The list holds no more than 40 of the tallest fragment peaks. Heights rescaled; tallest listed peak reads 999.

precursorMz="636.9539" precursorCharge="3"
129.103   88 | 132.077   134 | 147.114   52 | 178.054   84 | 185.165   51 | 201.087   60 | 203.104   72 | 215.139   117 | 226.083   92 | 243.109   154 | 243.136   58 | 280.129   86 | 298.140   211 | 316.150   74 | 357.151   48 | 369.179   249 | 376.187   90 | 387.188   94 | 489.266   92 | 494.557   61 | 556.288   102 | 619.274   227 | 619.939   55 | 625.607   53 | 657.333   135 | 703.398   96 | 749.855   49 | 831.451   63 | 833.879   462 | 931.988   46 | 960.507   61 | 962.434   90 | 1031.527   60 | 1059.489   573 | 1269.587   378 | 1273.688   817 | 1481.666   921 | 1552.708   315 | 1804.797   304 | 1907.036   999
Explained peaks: 226.08 -> b2-17 | 243.11 -> b2 | 357.15 -> b3 | 556.29 -> y4 | 833.88 -> y14^2 | 1269.59 -> y10 | 1481.67 -> y12 | 1552.71 -> y13
Candidates:
#1 NQNAPDSRPEEN[+0.9840]FFSR	moderate, 75%
#2 something else	very low, 25%

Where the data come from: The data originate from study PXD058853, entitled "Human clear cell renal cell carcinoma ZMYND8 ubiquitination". This sample is of Homo sapiens origin. The sample: strain: HEK293T; material: cell lysate immunoprecipitate; genotype: overexpression of tagged ZMYND8, ubiquitin and SPOP. The protease here was trypsin. Analysis was carried out on LTQ Orbitrap Elite. Where isotope peaks gave a fragment's charge, it was converted to its singly charged m/z.